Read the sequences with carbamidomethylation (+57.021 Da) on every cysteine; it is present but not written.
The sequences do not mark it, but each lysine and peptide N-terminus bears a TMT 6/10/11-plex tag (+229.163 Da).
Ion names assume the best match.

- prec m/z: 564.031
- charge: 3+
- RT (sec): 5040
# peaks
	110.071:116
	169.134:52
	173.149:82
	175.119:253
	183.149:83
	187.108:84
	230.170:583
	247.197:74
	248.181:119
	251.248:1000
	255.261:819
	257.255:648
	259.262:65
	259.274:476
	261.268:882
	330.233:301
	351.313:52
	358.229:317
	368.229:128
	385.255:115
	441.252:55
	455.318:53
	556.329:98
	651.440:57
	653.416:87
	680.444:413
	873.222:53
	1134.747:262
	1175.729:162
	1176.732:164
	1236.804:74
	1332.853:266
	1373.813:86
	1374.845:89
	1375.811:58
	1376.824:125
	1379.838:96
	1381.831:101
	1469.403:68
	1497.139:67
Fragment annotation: y1 +R (175.119) | y3 +PI (385.255) | y6 +PVV (680.444) | y8 +PK (1134.747) | y10 +PT (1332.853) | b1 +Q (358.229) | b3 +PT (556.329) | b8²⁺ (653.416) | y3-NH3 (368.229) | a1 (330.233) | internal PKPV (651.440) | intact tag (230.170)
Peptide call: QPTPKPVVPIR, very strong
Formula: C73[13C]8H138N18[15N]2O18; Monoisotopic mass: 1689.0707 Da; Explained intensity: 33%; Backbone bonds with an ion: 5 of 10; Protein: Adenylate/nucleoside-diphosphate kinase (MGAL_10B006334, A0A8B6FU46); Protein's organism: Mytilus galloprovincialis

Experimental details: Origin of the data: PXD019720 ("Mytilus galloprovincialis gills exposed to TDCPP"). The sample was prepared from Mytilus galloprovincialis. The sample: run type: fraction series; material: gills; mixed conditions: control, solvent control (acetone) and TDCPP 10 µg/L at 7 and 28 days; extract: high pH reversed-phase peptide fraction; fraction: fraction 8. The digesting enzyme was trypsin. Instrument of acquisition: LTQ Orbitrap Elite.